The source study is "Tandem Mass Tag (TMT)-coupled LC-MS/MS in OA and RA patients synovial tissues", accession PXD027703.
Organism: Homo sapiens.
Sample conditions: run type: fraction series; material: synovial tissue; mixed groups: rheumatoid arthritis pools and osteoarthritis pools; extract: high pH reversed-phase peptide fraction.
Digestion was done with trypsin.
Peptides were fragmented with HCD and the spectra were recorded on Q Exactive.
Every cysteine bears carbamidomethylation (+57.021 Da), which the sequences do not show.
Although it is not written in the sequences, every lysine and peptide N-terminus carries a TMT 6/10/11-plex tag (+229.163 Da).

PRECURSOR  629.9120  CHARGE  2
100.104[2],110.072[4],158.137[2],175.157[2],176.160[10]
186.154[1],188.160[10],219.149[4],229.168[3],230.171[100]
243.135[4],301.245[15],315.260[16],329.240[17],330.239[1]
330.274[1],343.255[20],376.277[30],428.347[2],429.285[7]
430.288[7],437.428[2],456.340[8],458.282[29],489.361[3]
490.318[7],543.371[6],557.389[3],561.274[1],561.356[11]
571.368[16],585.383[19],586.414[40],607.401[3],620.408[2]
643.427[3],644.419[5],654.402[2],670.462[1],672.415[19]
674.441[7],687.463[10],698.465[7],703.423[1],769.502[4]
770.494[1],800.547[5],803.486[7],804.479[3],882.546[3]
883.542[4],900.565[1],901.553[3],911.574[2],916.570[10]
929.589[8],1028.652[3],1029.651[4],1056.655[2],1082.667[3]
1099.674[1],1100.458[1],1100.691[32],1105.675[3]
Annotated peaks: 376.277 is y1, 490.318 is y2, 561.356 is y3, 674.441 is y4, 803.486 is y5, 916.570 is y6, 343.255 is b1, 456.340 is b2, 585.383 is b3, 698.465 is b4, 769.502 is b5, 883.542 is b6, 315.260 is a1, 428.347 is a2, 557.389 is a3, 230.171 is cleaved tag
Top candidate: IIEIANK (confident, 99%)
Mods: only the fixed ones; Calculated mass: 1257.8062 Da; Mass error: +2.6 ppm; Bond coverage: 6 of 6; Source protein: Myeloid cell nuclear differentiation antigen (MNDA, P41218); Protein's organism: Homo sapiens; Measured neutral mass: 1257.809 Da